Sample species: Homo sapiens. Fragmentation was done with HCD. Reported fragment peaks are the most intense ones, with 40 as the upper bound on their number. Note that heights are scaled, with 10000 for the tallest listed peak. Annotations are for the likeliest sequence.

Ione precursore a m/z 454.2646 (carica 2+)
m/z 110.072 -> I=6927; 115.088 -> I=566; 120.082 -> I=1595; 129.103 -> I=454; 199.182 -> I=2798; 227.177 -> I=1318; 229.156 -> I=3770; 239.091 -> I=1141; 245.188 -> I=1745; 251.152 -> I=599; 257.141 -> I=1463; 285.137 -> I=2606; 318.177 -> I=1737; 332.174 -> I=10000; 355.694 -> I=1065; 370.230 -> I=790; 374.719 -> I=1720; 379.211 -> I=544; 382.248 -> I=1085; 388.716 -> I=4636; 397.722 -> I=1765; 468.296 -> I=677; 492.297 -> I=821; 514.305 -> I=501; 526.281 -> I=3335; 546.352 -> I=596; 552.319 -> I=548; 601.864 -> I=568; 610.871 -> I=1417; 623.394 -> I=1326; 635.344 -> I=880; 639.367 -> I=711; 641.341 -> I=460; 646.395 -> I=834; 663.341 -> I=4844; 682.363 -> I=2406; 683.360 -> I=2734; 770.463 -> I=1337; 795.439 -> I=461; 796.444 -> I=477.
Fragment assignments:
* 332.174 = b5(2+)
* 110.072 = immonium H
* 663.341 = b5
* 388.716 = b6(2+)
* 526.281 = b4
* 285.137 = b2
* 245.188 = y2
* 120.082 = immonium F
* 257.141 = a2
* 770.463 = y6
* 623.394 = y5
* 227.177 = y2-H2O
* 382.248 = y3
* 635.344 = a5
* 492.297 = y4-H2O
* 370.230 = a3
* 251.152 = int HL
* 379.211 = int LQH
Suggested sequence: HFLQHLL
Confidence: good
Molecular formula: C44H66N12O9 | Precursor error: +7.8 ppm | Observed mass: 906.515 Da | Stretches of unproven order: L3-Q4